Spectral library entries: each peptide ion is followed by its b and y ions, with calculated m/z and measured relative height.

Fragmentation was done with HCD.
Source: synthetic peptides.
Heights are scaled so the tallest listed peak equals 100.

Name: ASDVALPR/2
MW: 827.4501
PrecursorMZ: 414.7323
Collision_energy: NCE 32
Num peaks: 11
159.076 17 b2
175.119 25 y1
272.172 37 y2
274.103 26 b3
373.172 4 b4
385.256 21 y3
444.209 3 b5
456.293 100 y4
555.361 42 y5
670.388 47 y6
757.420 9 y7

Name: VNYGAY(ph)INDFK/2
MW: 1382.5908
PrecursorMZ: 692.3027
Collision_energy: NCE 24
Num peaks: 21
147.113 4 y1
214.119 65 b2
294.181 13 y2
377.182 16 b3
409.208 2 y3
434.203 4 b4
475.705 3 y7^2
504.215 4 y8^2
505.241 3 b5
523.251 8 y4
585.747 100 y9^2
636.335 11 y5
642.768 22 y10^2
748.270 3 b6
861.354 2 b7
879.365 30 y6
950.402 23 y7
1007.423 81 y8
1090.424 3 b9
1170.487 53 y9
1284.530 3 y10

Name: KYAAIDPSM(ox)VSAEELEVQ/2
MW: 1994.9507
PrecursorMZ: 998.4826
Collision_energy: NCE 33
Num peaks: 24
147.076 100 y1
246.145 67 y2
292.166 7 b2
363.203 9 b3
375.187 5 y3
434.240 13 b4
497.239 3 b9^2
546.773 6 b10^2
547.324 45 b5
590.289 13 b11^2
617.314 7 y5
625.808 6 b12^2
662.351 63 b6
690.329 18 b13^2
746.357 3 y6
754.851 19 b14^2
811.393 6 b15^2
846.436 6 b8
993.471 13 b9
1092.539 23 b10
1179.571 10 b11
1250.609 8 b12
1379.651 3 b13
1508.694 5 b14

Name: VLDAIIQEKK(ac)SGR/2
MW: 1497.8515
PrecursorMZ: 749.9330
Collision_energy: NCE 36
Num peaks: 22
175.119 9 y1
213.160 20 b2
232.140 2 y2
319.172 11 y3
328.187 46 b3
399.224 37 b4
437.741 3 y7^2
489.278 14 y4
494.283 16 y8^2
512.308 7 b5
550.825 6 y9^2
586.343 7 y10^2
617.373 28 y5
643.857 9 y11^2
700.399 6 y12^2
746.416 32 y6
874.474 69 y7
987.558 100 y8
1100.642 30 y9
1171.679 17 y10
1286.706 42 y11
1399.790 2 y12

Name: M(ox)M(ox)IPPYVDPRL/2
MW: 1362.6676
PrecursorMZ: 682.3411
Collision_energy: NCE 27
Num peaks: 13
295.078 37 b2
385.256 59 y3
408.162 33 b3
478.764 16 y8^2
500.283 2 y4
599.351 2 y5
762.414 1 y6
765.331 2 b6
859.467 6 y7
864.399 2 b7
956.520 100 y8
979.426 6 b8
1069.604 7 y9